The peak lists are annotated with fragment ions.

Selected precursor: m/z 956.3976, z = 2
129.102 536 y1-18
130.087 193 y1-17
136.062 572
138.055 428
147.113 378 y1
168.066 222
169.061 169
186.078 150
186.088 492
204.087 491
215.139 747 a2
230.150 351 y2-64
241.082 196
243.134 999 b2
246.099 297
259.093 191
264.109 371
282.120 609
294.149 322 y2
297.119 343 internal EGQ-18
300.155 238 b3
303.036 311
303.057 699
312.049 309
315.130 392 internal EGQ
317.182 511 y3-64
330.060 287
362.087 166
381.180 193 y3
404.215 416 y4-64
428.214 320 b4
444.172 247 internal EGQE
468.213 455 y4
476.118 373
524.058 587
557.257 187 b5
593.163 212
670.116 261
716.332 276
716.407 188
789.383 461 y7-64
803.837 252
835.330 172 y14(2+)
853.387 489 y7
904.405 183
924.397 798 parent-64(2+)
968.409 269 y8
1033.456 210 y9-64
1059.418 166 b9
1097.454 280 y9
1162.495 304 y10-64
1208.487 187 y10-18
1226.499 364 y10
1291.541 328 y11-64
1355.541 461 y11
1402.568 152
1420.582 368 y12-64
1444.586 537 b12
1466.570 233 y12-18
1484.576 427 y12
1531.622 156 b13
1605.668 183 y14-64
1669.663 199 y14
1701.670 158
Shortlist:
* LEGQEEEEDNRDSSM(+15.99)K	0.99
Mods: oxidation on M15
Molecular formula: C73H118N22O36S
Calculated monoisotopic mass: 1910.7800 Da
Mass error: +0.3 ppm
Backbone bonds with an ion: 12 of 15
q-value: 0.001
Species: Homo sapiens
Stretches of unproven order: L1-E2, N10-D12

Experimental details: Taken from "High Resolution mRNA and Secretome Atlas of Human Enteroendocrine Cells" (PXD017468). The sample is from Homo sapiens. The sample: material: organoid conditioned medium; treatment: forskolin; dose: 10 µM; time: 24 h secretion after 5 days differentiation; extract: 10 kDa filtrate, endogenous peptides. Digestion enzyme: trypsin. Setup: Q Exactive HF, HCD.